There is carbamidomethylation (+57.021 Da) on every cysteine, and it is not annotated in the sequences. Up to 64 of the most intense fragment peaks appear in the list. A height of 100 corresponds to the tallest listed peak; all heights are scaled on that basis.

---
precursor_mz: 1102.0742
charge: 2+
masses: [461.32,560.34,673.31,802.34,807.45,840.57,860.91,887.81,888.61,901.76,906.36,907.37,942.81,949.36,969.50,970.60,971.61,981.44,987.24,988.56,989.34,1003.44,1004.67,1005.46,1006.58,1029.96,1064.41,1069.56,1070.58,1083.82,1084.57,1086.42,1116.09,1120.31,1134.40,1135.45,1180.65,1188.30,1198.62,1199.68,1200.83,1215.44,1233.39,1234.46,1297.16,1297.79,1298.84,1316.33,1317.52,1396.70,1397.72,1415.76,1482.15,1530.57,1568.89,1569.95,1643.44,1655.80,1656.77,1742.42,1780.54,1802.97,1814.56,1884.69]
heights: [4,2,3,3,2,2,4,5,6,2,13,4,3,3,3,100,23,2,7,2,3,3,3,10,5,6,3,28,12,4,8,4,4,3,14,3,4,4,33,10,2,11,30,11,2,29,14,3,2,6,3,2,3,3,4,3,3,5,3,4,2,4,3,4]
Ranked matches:
1. MLGVFSGDVVEVPAELVAAGSR: 0.99
Calculated monoisotopic mass: 2202.1355 Da | Share of listed intensity explained: 78% | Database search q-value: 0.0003 | Protein match: Os12g0145100 protein (Os12g0145100, A0A8J8Y174) | Species: Oryza sativa | Order taken from the database: M1-V4, G7-D8, P13-A14, A18-R22
Labelled peaks: 970.60: y10 | 1198.62: y12 | 1233.39: b12 | 1297.79: y13 | 1069.56: y11 | 971.61: y10 isotope | 1134.40: b11 | 1298.84: y13 isotope | 906.36: b9 | 1070.58: y11 isotope | 1234.46: b12 isotope | 1215.44: b12-H2O | 1005.46: b10 | 1199.68: y12 isotope | 1396.70: y14 | 1006.58: b10 isotope | 1655.80: y17 | 1802.97: y18 | 1180.65: y12-H2O | 1568.89: y16 | 907.37: b9 isotope | 461.32: y5 | 1530.57: b15 | 1656.77: y17 isotope | 1397.72: y14 isotope | 1569.95: y16 isotope | 1135.45: b11 isotope | 802.34: y8 | 673.31: y7 | 560.34: y6 | 807.45: b8

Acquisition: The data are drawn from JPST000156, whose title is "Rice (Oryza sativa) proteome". Sample origin: Oryza sativa. Protein digestion was performed with trypsin. Note that the instrument was LTQ Orbitrap. Fragments were measured at unit resolution, so match them within 0.5 m/z.